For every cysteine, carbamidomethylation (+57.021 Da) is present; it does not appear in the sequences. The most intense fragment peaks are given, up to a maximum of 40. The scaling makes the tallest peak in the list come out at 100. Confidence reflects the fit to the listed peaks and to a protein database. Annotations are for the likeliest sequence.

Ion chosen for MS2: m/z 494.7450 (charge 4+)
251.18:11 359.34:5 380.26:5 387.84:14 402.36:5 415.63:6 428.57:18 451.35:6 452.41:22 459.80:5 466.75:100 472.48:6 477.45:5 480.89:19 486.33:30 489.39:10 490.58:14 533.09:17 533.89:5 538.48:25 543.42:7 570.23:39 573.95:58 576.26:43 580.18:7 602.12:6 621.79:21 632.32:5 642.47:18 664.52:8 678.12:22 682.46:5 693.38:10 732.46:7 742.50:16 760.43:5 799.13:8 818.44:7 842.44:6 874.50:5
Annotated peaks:
y3 +ARR	402.36
y7++	387.84
y9++ +AD	480.89
y10++ +D	538.48
y10+++	359.34
y11++ +A	573.95
y12++ +H	642.47
y12+++	428.57
y13++ +A	678.12
y13+++	452.41
y14++ +E	742.50
y15++ +L	799.13
y15+++	533.09
y16+++ +E	576.26
y17+++ +H	621.79
b2 +LH	251.18
b3 +E	380.26
b6 +LEA	693.38
b8++ +HA	451.35
parent-H2O++++	490.58
Peptide call: LHELEAHADADTAAEARR
How sure: 99%
Share of listed intensity explained: 57%
Cleavages seen: 11 of 17
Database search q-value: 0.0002
Order not shown by the fragments: A10-D11, T12-E15, A16-R18

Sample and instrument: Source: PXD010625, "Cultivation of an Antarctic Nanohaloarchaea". Experimental condition: run type: fraction series; organism: Candidatus Nanohaloarchaeum antarcticus with Halorubrum lacusprofundi (enrichment co-culture); material: cells (whole cell protein extract); extract: SDS-PAGE gel slice, in-gel trypsin digest; fraction: gel slice 52-95 kDa. For digestion, trypsin was used. Instrument for these spectra: Orbitrap Fusion Lumos. Fragment m/z values are accurate only to about 0.5.